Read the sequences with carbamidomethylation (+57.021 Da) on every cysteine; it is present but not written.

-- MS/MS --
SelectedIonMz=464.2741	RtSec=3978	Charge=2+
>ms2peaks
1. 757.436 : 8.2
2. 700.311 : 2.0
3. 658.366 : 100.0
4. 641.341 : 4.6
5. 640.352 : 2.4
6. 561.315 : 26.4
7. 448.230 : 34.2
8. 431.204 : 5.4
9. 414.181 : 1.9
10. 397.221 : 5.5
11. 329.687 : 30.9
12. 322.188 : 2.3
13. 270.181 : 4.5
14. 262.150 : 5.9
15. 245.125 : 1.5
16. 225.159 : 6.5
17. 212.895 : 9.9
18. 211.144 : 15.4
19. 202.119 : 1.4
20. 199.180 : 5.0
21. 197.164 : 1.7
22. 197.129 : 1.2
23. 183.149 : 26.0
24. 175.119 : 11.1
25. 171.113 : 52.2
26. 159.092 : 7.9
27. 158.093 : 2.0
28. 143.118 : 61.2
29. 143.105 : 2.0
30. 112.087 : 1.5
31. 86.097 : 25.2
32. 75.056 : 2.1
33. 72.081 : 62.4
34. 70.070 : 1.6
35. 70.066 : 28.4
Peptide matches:
#1 GIVPLWSR: 0.99
Formula: C44H70N12O10
Calculated mass: 926.5338 Da
Mass error: -0.2 ppm
Cleavages seen: 6 of 7
Observed mass: 926.534 Da
Stretches of unproven order: G1-I2
Explained peaks: 175.119 -> y1, 262.150 -> y2, 448.230 -> y3, 561.315 -> y4, 658.366 -> y5, 329.687 -> y5^2, 757.436 -> y6, 171.113 -> b2, 270.181 -> b3, 158.093 -> y1-NH3, 245.125 -> y2-NH3, 431.204 -> y3-NH3, 640.352 -> y5-H2O, 641.341 -> y5-NH3, 143.118 -> a2, 183.149 -> internal PL-CO, 197.129 -> internal VP, 211.144 -> internal PL, 397.221 -> internal PLW, 70.066 -> P immonium, 72.081 -> V immonium, 86.097 -> L/I immonium, 112.087 -> R-NH3 immonium, 159.092 -> W immonium

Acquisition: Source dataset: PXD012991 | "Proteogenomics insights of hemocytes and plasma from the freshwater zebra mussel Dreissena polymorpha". The sample was prepared from Dreissena polymorpha. Proteogenomic study of zebra mussel hemolymph combining RNA-seq-derived protein databases with shotgun proteomics to discover immune proteins in hemocytes and plasma. Four hemolymph-derived protein samples were analysed. The enzyme used for digestion was trypsin. The peptides were measured on Q Exactive.